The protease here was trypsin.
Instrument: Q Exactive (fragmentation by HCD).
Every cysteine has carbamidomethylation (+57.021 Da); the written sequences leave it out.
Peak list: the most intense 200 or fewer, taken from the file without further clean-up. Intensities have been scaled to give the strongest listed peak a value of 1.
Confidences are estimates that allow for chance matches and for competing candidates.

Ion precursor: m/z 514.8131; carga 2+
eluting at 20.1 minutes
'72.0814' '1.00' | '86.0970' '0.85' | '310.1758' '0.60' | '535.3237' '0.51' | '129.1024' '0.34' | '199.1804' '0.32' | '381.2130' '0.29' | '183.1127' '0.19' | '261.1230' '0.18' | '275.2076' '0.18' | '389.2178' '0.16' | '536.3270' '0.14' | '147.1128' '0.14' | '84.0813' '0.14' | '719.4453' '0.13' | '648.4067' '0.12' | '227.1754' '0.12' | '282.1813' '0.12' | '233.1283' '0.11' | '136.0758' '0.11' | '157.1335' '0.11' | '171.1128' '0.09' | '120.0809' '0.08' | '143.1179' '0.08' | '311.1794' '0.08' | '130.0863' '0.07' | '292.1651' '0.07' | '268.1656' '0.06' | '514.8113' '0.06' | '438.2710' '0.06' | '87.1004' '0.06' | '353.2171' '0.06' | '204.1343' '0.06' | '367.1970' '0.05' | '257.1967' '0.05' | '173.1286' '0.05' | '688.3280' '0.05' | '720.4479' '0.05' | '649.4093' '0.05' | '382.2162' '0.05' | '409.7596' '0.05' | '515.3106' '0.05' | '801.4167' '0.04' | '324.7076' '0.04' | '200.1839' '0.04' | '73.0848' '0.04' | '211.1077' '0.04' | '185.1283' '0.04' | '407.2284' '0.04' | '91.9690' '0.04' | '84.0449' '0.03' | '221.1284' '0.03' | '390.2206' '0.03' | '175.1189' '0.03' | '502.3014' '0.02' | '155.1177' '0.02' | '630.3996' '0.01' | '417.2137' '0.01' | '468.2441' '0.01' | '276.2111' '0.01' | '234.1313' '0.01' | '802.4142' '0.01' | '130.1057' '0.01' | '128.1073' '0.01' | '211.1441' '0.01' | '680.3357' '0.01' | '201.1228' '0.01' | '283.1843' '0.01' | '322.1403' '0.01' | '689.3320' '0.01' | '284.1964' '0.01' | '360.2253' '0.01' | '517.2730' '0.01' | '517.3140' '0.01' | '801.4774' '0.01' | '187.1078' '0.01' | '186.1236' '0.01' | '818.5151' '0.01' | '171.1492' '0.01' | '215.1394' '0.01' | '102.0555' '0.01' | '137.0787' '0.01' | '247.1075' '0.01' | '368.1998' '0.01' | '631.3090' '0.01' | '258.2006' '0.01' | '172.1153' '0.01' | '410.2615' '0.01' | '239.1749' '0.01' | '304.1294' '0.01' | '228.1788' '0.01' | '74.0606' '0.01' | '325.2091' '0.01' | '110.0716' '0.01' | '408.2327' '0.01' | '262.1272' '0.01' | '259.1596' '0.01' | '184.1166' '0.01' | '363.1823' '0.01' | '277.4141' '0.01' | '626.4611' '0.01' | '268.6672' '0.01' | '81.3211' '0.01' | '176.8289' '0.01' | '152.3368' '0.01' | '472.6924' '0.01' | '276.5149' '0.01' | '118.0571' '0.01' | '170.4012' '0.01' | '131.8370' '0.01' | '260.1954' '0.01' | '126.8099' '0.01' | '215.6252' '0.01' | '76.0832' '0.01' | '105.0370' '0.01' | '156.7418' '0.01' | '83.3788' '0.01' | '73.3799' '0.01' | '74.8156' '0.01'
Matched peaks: y(1) = 147.1128 | y(2) = 275.2076 | y(3) = 438.2710 | y(4) = 535.3237 | y(4)(2+) = 268.1656 | y(5) = 648.4067 | y(5)(2+) = 324.7076 | y(6) = 719.4453 | y(6)(2+) = 360.2253 | y(7) = 818.5151 | y(7)(2+) = 409.7596 | b(2) = 211.1077 | b(3) = 310.1758 | b(4) = 381.2130 | y(1)-18 = 129.1024 | y(1)-17 = 130.0863 | y(2)-18 = 257.1967 | y(4)-18 = 517.3140 | b(3)-18 = 292.1651 | a(1) = 84.0449 | a(2) = 183.1127 | a(3) = 282.1813 | a(4) = 353.2171 | p(2+) = 514.8113 | VA-28 internal = 143.1179 | AL-28 internal = 157.1335 | VA internal = 171.1128 | AL internal = 185.1283 | LP internal = 211.1441 | PY-28 internal = 233.1283 | PY internal = 261.1230 | VAL internal = 284.1964 | PYK internal = 389.2178 | LPYK internal = 502.3014 | imm. V = 72.0814 | imm. K-17 = 84.0813 | imm. L/I = 86.0970 | imm. Y = 136.0758 | imm. V M+1 = 73.0848 | imm. L/I M+1 = 87.1004 | y(1)-18 M+1 = 130.1057 | imm. Y M+1 = 137.0787 | VA internal M+1 = 172.1153 | a(2) M+1 = 184.1166 | PY-28 internal M+1 = 234.1313 | y(2)-18 M+1 = 258.2006 | PY internal M+1 = 262.1272 | y(4)(2+) M+1 = 268.6672 | y(2) M+1 = 276.2111 | a(3) M+1 = 283.1843 | b(3) M+1 = 311.1794 | y(5)(2+) M+1 = 325.2091 | b(4) M+1 = 382.2162 | PYK internal M+1 = 390.2206 | y(7)(2+) M+1 = 410.2615 | p(2+) M+1 = 515.3106 | y(4) M+1 = 536.3270 | y(5) M+1 = 649.4093 | y(6) M+1 = 720.4479
Matches:
#1 [-17.0265]-QVVALPYKK (0.99)
Modifications: cyclisation to pyroglutamate on the N-terminus | Formula: C50H81N11O12 | Calculated mass: 1027.6066 Da | Cleavages seen: 7 of 8 | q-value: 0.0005